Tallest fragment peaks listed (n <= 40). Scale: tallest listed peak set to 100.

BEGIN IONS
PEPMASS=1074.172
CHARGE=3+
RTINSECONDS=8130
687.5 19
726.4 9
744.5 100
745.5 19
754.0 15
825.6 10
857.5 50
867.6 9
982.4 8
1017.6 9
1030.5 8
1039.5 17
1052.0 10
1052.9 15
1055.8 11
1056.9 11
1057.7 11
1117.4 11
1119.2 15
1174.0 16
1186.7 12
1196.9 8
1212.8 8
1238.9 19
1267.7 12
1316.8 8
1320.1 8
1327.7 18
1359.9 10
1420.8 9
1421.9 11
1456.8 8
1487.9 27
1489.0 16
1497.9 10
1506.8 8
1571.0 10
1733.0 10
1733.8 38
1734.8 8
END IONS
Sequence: (cam)-GIPGGQMANTEDVENYPGFESILGPELSNK - very low, 25%; or other - medium, 75%
Assigned peaks: y(6) at 687.5, y(7)-H2O at 726.4, y(7) at 744.5, y(7)+i at 745.5, y(8) at 857.5, b(16)^2 at 867.6, y(10) at 1057.7, y(20)^2 at 1119.2, y(11) at 1186.7, b(24)^2 at 1267.7, b(13) or y(24)^2 at 1327.7, b(14) at 1456.8, y(14) at 1487.9, y(14)+i at 1489.0, b(16) at 1733.8, b(16)+i at 1734.8

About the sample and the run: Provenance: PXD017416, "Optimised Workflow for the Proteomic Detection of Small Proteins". The specimen is from Bacillus subtilis subsp. subtilis str. 168. Recorded for this sample: strain: 168 trp+; material: cells; extract: trypsin digest; method: LTQ Orbitrap Elite, CID. The proteins underwent trypsin digestion. Peptide fragmentation: CID. The fragment scans are low resolution (about ±0.5 m/z).